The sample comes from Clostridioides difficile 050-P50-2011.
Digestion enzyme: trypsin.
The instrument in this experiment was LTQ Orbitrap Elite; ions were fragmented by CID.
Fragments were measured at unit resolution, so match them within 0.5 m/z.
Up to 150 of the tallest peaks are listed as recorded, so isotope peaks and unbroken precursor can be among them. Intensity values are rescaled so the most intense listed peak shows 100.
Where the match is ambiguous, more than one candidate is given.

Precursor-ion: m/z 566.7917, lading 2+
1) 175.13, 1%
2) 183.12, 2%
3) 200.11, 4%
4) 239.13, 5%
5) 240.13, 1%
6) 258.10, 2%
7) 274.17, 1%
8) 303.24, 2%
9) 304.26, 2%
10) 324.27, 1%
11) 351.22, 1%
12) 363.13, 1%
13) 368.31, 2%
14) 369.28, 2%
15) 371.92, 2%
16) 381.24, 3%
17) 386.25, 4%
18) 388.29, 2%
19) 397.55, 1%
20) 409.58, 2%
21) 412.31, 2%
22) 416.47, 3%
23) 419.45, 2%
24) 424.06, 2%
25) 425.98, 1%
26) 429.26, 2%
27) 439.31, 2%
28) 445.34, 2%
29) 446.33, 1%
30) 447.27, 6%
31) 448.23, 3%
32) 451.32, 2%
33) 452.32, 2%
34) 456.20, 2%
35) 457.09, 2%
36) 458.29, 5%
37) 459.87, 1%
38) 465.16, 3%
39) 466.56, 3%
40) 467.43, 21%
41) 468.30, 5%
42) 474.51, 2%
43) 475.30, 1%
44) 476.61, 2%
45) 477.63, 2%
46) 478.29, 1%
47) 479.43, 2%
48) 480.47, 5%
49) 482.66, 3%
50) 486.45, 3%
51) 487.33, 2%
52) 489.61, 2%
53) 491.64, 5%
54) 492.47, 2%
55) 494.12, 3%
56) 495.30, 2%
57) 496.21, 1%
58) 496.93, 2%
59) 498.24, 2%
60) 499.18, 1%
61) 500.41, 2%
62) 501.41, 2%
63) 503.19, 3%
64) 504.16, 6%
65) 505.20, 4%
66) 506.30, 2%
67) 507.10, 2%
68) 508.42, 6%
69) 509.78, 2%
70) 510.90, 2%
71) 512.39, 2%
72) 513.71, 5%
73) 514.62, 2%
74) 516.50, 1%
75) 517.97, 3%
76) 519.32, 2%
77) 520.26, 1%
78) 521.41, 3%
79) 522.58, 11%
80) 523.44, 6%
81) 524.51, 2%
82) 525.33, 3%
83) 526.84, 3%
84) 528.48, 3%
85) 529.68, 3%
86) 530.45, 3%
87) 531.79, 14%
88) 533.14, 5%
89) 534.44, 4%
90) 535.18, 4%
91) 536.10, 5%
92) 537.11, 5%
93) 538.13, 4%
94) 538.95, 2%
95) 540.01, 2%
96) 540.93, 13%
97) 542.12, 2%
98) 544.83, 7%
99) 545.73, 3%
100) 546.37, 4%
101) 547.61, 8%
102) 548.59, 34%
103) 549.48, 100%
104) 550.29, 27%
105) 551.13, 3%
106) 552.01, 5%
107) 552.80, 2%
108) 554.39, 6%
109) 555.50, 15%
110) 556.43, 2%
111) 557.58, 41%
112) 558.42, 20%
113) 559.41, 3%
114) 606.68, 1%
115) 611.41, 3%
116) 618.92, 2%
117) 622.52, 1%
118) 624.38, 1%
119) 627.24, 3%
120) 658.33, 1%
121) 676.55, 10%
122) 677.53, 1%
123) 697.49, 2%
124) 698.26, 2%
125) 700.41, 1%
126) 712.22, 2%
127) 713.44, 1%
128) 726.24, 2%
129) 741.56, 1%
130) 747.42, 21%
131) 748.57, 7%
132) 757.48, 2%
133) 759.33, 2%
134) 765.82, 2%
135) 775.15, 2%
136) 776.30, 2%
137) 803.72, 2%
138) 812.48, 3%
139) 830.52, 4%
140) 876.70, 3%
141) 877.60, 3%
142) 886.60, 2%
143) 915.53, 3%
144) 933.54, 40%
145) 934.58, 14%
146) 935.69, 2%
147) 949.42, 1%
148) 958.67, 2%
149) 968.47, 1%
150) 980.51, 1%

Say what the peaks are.
303.24 = y2, 416.47 = y3, 676.55 = y5, 747.42 = y6, 933.54 = y8, 467.43 = y8(2+), 200.11 = b2, 386.25 = b4, 830.52 = b8, 958.67 = b9, 915.53 = y8-H2O, 522.58 = y9-H2O(2+), 183.12 = b2-NH3, 239.13 = b3-H2O, 369.28 = b4-NH3, 812.48 = b8-H2O, 557.58 = precursor-H2O(2+), 677.53 = y5+i, 748.57 = y6+i, 934.58 = y8+i

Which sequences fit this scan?
AQGEAEMIKR
Estimated confidence: 99%

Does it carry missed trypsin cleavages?
1 found, after K9.

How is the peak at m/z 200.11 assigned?
m/z 200.11 is assigned as b2, that is, the first 2 residues (AQ), charge 1+.

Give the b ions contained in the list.
b2, b4, b8 and b9.